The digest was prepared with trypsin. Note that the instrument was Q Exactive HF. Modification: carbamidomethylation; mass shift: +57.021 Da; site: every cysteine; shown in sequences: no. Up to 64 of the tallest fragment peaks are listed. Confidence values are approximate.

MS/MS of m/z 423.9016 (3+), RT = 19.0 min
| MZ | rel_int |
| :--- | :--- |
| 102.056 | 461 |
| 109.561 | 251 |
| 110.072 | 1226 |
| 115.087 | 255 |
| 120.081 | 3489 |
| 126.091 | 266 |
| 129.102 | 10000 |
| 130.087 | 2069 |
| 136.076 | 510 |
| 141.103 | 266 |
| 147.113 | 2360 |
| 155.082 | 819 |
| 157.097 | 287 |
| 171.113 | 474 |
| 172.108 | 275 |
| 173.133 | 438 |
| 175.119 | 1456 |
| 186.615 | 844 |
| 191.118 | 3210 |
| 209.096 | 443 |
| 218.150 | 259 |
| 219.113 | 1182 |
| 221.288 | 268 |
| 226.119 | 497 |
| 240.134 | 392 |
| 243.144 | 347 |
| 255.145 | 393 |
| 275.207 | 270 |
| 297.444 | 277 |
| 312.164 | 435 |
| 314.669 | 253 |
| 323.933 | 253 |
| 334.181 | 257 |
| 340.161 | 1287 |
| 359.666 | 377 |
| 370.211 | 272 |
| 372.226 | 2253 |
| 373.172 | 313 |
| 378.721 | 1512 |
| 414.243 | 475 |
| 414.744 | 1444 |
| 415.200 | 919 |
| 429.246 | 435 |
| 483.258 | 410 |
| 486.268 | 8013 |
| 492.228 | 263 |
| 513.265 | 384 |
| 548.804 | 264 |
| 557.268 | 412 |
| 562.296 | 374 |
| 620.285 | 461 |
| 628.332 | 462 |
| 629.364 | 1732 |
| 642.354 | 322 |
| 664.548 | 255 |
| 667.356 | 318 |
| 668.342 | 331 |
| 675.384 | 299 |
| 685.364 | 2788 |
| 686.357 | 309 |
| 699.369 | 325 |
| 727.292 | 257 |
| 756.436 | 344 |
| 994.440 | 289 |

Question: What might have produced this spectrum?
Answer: KKEAGGGGVGGPGAK
Chance of being right: 99%

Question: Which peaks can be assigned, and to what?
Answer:
| m/z | ion |
|---|---|
| 147.113 | y(1) |
| 218.150 | y(2) |
| 372.226 | y(4) |
| 186.615 | y(4)^2 |
| 429.246 | y(5) |
| 486.268 | y(6) |
| 642.354 | y(8) |
| 699.369 | y(9) |
| 129.102 | b(2)^2 |
| 628.332 | b(7) |
| 314.669 | b(7)^2 |
| 685.364 | b(8) |
| 562.296 | b(14)^2 |
| 130.087 | y(1)-NH3 |
| 667.356 | b(8)-H2O |
| 668.342 | b(8)-NH3 |
| 334.181 | b(8)-H2O^2 |
| 155.082 | int(GP) |
| 157.097 | int(GV) |
| 226.119 | int(PGA) |
| 102.056 | imm. E |

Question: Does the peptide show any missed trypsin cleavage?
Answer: Yes: after K1 and K2 (2 in all).

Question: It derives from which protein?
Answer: SERPINE1 mRNA-binding protein 1 (SERBP1, Q8NC51), residues 38 to 52.